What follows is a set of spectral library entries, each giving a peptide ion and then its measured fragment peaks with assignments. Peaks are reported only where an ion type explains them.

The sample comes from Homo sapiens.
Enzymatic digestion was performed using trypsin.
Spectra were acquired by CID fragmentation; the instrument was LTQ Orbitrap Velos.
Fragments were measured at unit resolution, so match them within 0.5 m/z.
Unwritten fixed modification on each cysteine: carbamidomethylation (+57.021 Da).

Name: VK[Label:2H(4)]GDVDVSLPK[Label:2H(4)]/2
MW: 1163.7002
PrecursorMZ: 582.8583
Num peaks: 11
248.23 11 y2
529.35 11 y5-H2O
533.38 100 y10++
547.33 33 y5
548.27 15 y5 isotope
662.36 10 y6
761.47 9 y7
899.42 30 b9-H2O
917.51 10 b9
933.44 93 y9
934.44 38 y9 isotope
Confidence in the match: 0.99